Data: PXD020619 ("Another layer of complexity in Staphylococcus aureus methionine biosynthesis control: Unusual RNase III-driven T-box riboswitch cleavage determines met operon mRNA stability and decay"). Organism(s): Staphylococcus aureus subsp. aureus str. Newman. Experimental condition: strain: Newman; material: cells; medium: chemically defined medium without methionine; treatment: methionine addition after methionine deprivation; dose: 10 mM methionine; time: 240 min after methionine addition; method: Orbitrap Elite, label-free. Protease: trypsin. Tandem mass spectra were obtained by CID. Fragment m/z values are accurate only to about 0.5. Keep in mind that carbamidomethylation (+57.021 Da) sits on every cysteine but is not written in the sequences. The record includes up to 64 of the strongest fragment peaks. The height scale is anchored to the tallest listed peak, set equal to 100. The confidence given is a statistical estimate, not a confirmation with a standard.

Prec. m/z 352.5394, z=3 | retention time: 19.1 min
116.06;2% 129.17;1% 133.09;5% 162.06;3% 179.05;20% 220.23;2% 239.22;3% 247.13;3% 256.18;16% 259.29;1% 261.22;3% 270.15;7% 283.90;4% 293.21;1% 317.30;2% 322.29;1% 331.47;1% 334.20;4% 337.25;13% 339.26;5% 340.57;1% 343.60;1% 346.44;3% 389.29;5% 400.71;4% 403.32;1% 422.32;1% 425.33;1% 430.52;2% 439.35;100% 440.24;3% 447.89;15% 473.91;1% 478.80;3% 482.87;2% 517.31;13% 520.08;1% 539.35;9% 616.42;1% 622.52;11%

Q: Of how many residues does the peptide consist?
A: 9 residues.

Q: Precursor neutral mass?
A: M = (m/z − 1.00728) × 3 = 1054.596 Da.

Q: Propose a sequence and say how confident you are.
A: VRPSVKPIC [0.99]

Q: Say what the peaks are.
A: 179.05 y_1, 239.22 b_2-NH3, 256.18 b_2, 261.22 b_5-H2O++, 270.15 b_5++, 334.20 b_6++, 389.29 y_3, 400.71 y_7++, 439.35 b_8++, 478.80 y_8++, 517.31 y_4, 539.35 b_5

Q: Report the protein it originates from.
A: Large ribosomal subunit protein bL36 (rpmJ, A6QJ69), residues 3 to 11.

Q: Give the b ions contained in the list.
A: b2, b5, b6 and b8.

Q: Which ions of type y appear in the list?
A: y1, y3, y4, y7 and y8.

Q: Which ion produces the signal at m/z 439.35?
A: m/z 439.35 is assigned as b_8++, that is, the first 8 residues (VRPSVKPI), charge 2+.